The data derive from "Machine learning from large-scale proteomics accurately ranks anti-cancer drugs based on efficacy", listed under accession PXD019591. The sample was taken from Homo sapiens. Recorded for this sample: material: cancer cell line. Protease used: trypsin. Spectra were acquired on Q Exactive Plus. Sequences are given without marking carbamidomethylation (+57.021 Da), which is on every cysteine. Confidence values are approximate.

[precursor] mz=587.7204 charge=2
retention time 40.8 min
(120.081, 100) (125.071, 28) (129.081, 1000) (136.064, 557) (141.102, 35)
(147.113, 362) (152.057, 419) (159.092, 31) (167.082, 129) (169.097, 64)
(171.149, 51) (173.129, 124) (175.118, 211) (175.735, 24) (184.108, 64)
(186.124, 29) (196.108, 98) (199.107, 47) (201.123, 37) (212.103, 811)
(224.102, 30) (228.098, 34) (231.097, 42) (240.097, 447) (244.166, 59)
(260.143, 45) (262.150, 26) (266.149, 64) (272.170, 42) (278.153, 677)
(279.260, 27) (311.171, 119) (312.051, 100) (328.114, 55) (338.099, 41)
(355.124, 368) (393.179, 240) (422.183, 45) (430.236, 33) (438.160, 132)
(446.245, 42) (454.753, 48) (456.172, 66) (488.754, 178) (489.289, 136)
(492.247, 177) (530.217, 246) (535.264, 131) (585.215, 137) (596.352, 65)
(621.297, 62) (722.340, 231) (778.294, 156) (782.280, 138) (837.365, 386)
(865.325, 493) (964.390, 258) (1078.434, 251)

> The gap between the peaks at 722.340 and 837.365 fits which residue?
The difference is 115.025, which corresponds to aspartate (D), residue mass 115.027.

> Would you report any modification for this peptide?
The answer is yes: acetylation on the N-terminus and phosphorylation on S1.

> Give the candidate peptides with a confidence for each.
#1 (+42.01)-S(+79.97)QDTEVDMK (firm, 99%)

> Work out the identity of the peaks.
y1+ at 147.113 | b2-H3PO4+ at 240.097 | y2-H2O+ at 260.143 | y2+ at 278.153 | b3-H3PO4+ at 355.124 | y3+ at 393.179 | b4-H3PO4+ at 456.172 | y4+ at 492.247 | b5-H3PO4+ at 585.215 | y5+ at 621.297 | y6+ at 722.340 | y7+ at 837.365

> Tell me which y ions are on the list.
y1, y2, y3, y4, y5, y6 and y7.

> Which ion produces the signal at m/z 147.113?
What appears at m/z 147.113 is y1+, namely the last residue (K), charge 1+.

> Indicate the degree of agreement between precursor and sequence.
The calculated value is m/z 587.7203, and the resulting error is +0.1 ppm.